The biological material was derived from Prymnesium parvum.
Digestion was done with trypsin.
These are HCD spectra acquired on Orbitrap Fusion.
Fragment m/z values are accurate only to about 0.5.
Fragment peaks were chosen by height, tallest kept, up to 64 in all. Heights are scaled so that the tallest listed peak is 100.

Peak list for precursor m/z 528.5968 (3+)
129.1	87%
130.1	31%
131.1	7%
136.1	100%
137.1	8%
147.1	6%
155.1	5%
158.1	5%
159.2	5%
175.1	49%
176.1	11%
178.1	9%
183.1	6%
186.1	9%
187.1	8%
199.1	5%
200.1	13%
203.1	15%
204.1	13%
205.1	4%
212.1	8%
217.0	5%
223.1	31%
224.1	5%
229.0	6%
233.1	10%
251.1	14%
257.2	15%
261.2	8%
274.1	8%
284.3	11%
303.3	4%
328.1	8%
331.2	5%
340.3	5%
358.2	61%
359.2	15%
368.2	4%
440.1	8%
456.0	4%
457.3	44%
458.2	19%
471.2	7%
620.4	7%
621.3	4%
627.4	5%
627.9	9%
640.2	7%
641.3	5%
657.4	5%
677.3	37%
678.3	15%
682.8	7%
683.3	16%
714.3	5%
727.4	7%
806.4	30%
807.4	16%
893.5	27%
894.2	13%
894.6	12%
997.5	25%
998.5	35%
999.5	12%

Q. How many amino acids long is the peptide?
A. Peptide length = 17 residues.

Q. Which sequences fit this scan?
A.
1. MAQGAKPGEGGELPGGK (confidence 99%)

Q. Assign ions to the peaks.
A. 129.1 = y1-H2O, 147.1 = y1, 175.1 = a2, 203.1 = b2, 261.2 = y3, 303.3 = a3, 331.2 = b3, 340.3 = y4-H2O, 358.2 = y4, 359.2 = y4 M+1, 471.2 = y5, 627.4 = y14++, 640.2 = y7-NH3, 657.4 = y7, 714.3 = y8, 997.5 = y11